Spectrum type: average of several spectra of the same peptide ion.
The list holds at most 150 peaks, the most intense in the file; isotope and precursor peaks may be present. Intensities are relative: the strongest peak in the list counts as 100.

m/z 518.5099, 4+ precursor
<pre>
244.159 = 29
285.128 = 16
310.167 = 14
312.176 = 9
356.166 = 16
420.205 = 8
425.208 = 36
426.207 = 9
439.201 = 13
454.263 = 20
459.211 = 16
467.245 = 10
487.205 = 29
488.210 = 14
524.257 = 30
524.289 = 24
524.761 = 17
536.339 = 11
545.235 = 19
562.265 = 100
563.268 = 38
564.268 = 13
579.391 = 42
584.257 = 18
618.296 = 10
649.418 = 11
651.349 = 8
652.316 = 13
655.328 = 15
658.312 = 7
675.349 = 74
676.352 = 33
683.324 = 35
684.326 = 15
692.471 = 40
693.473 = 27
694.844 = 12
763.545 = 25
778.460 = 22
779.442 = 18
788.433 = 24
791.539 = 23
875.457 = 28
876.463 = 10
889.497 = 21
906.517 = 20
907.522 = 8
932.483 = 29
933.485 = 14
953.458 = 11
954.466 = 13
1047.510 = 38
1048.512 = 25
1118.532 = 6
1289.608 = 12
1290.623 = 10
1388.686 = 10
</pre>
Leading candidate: MAFHPVVGGGAN[Deamidated]GSIIHYSR
Confidence: confident, 99%
Next best: -
Modifications: deamidation on N12
Stretches of unproven order: M1-H4, Y18-R20
Explained peaks: y3 at 425.21 | y4 at 562.27 | y5 at 675.35 | y6 at 788.43 | y7 at 875.46 | y8 at 932.48 | y9 at 1047.51 | y9++ at 524.26 | y13 at 1289.61 | y14 at 1388.69 | y14++ at 694.84 | b4 at 487.21 | b5 at 584.26 | b6 at 683.32 | b8++ at 420.21 | b10 at 953.46 | y4-NH3 at 545.24 | a4 at 459.21 | a6 at 655.33 | int FH at 285.13 | int AFH at 356.17 | y3 iso1 at 426.21 | b4 iso1 at 488.21 | y9++ iso1 at 524.76 | y4 iso1 at 563.27 | y4 iso2 at 564.27 | y5 iso1 at 676.35 | b6 iso1 at 684.33 | y7 iso1 at 876.46 | y8 iso1 at 933.49 | b10 iso1 at 954.47 | y9 iso1 at 1048.51 | y13 iso1 at 1290.62

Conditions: The sample was taken from Zea mays. Note that fragmentation was by CID.